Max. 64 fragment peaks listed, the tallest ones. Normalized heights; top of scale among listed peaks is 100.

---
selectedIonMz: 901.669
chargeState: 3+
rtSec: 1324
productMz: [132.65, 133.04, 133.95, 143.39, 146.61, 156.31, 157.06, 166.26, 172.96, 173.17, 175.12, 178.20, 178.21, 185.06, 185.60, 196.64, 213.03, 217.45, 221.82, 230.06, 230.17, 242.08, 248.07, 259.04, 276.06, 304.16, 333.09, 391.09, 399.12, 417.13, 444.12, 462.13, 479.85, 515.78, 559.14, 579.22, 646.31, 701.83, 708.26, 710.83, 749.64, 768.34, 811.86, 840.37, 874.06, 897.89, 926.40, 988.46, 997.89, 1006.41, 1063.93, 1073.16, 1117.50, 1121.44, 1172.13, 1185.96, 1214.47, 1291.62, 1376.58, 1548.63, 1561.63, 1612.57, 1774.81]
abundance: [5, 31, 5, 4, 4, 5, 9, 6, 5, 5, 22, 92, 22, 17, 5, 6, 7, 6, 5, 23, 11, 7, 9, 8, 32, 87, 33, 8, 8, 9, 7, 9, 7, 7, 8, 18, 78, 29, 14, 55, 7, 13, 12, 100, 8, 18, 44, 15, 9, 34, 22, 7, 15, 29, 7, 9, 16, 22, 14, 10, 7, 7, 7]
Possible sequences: {"C[Carbamidomethyl]DGEDDC[Carbamidomethyl]GDGSDEPK[TMT6plex]EEC[Carbamidomethyl]DER": "near certain"}
Modified residues: carbamidomethylation on C1, carbamidomethylation on C7, a TMT 6/10/11-plex tag on K15 and carbamidomethylation on C18
Elemental formula: C98[13C]4H156N29[15N]O50S3
Theoretical neutral mass: 2701.9853 Da
Explained intensity: 69%
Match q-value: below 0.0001
Observed mass: 2701.985 Da
Peaks accounted for:
y1: 175.12
y2: 304.16
y4: 579.22
y5: 708.26
y8: 1291.62
y8^2: 646.31
y9^2: 710.83
y10^2: 768.34
y11^2: 811.86
y12^2: 840.37
y13^2: 897.89
y14^2: 926.40
y15^2: 1006.41
y16^2: 1063.93
y17^2: 1121.44
y18^2: 1185.96
y19^2: 1214.47
b2: 276.06
b3: 333.09
b4: 462.13
y9-H2O^2: 701.83
y15-NH3^2: 997.89
b4-H2O: 444.12
b5-H2O: 559.14
a1: 133.04
a2: 248.07
int(DDC[Carbamidomethyl]): 391.09
int(DGED): 417.13
int(PK[TMT6plex]EEC[Carbamidomethyl]D): 988.46
cleaved tag: 230.17

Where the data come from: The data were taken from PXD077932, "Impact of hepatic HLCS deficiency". Material from Mus musculus was analysed. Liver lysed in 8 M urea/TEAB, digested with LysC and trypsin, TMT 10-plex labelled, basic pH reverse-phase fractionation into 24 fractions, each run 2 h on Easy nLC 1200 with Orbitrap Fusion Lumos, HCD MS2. Recorded for this sample: run type: fraction series; material: liver; genotype: Hlcs floxed; time: 24 h fasted; tmt mix: eGFP-injected control and iCre-injected Hlcs liver knockout; fraction: 16. Enzyme: trypsin. MS2 spectra: HCD, acquired on Orbitrap Fusion Lumos.